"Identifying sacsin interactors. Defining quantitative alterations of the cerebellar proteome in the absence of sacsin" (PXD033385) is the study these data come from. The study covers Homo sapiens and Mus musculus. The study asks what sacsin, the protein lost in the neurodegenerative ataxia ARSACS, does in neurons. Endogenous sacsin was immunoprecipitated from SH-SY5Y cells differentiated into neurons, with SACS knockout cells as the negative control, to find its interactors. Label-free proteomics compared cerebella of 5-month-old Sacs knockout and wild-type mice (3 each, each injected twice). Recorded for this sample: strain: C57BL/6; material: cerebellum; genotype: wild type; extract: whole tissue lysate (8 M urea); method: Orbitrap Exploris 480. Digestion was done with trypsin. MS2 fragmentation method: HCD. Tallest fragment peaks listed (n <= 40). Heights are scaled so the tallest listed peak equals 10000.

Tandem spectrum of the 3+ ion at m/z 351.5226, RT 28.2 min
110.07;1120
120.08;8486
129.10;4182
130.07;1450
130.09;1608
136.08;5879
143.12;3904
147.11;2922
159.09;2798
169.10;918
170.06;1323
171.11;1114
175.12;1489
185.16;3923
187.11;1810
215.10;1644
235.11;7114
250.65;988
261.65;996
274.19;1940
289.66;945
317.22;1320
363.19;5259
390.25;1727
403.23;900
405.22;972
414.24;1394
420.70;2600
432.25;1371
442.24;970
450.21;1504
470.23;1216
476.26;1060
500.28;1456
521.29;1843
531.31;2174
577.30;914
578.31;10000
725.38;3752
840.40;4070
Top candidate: IVDFGMSRK (prob. 99%)
Monoisotopic mass: 1051.5485 Da; Error: -2.4 ppm; Intensity explained: 55%; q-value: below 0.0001; Neutral mass: 1051.546 Da; Order taken from the database: S7-R8
Marked peaks:
y1 147.11
y3 390.25
y4 521.29
y5 578.31
y5++ 289.66
y6 725.38
y6++ 363.19
y7 840.40
y7++ 420.70
y8++ 470.23
y1-H2O 129.10
y1-NH3 130.09
a2 185.16
internal-VD-CO 187.11
internal-VD 215.10
immonium F 120.08